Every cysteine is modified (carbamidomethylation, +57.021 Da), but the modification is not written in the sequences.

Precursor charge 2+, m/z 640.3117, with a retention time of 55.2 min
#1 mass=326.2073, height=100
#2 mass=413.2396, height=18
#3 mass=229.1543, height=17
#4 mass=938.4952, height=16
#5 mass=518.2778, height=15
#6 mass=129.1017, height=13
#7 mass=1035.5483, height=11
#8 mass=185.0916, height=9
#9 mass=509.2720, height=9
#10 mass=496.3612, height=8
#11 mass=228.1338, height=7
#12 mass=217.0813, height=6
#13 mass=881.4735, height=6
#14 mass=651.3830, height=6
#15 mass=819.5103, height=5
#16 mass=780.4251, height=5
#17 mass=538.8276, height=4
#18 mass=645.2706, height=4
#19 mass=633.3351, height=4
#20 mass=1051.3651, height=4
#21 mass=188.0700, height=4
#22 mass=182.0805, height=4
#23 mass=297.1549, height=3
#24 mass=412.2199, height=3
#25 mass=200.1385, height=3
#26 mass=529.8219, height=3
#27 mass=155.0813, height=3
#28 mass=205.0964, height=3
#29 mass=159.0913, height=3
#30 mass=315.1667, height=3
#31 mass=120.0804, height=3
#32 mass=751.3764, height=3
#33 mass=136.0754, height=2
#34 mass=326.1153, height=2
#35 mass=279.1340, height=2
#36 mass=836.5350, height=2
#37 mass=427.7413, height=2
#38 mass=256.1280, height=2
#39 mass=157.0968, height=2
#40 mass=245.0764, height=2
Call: DEPGTEVRITY (near certain, 99%)
PTMs: none | Elemental formula: C55H86N14O21 | Share of listed intensity explained: 26% | Bonds covered: 6 of 10 | Protein match: Acetyl-coenzyme A synthetase 2-like, mitochondrial (ACSS1, Q9NUB1) | Protein positions: 133-143 | Measured neutral mass: 1278.609 Da | Specificity: one end was not made by the enzyme | Residues the ladder does not order: D1-E2, V7-T10
Ion assignments: 136.0754 imm(Y); 182.0805 y1; 217.0813 a2; 245.0764 b2; 256.1280 int. PGT; 509.2720 y9-H2O²⁺; 518.2778 y9²⁺; 651.3830 y5; 780.4251 y6; 881.4735 y7; 938.4952 y8; 1035.5483 y9

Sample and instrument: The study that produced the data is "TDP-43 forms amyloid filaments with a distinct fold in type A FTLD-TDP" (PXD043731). Organism(s): Homo sapiens. Cleavage enzyme: chymotrypsin. Mass spectrometer Orbitrap Eclipse, fragmentation HCD.